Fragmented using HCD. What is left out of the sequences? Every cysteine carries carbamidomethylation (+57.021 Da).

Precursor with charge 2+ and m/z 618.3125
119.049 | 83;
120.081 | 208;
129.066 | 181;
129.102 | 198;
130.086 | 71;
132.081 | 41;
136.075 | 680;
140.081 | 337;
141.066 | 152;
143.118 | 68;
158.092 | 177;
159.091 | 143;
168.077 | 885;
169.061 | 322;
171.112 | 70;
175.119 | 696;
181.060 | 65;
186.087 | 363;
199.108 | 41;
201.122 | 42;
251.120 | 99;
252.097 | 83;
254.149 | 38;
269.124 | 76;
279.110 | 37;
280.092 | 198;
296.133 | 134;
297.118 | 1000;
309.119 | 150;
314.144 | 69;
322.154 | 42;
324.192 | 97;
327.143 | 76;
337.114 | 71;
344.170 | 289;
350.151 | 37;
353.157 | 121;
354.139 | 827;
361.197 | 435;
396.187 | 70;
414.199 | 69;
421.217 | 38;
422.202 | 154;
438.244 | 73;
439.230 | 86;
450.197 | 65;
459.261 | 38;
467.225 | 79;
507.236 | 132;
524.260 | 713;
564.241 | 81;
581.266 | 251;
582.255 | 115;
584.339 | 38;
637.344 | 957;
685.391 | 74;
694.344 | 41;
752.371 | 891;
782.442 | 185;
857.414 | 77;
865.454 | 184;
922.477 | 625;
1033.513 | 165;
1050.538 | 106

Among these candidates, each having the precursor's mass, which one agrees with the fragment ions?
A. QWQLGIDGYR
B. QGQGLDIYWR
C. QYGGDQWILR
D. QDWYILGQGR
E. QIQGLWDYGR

Option: B; peptide: QGQGLDIYWR.

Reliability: 0.99
Fragment assignments:
  136.075 Y immonium
  143.118 int(GL-CO)
  158.092 a2
  159.091 W immonium
  168.077 b2-H2O
  169.061 b2-NH3
  171.112 int(GL)
  175.119 y1
  186.087 b2
  296.133 b3-H2O
  297.118 b3-NH3
  314.144 b3
  322.154 int(YW-CO)
  344.170 y2-NH3
  350.151 int(YW)
  353.157 b4-H2O
  354.139 b4-NH3
  361.197 y2
  414.199 int(QGLD)
  467.225 b5-NH3
  507.236 y3-NH3
  524.260 y3
  581.266 b6-H2O
  582.255 b6-NH3
  637.344 y4
  694.344 b7-H2O
  752.371 y5
  857.414 b8-H2O
  865.454 y6
  922.477 y7
  1033.513 y8-NH3
  1050.538 y8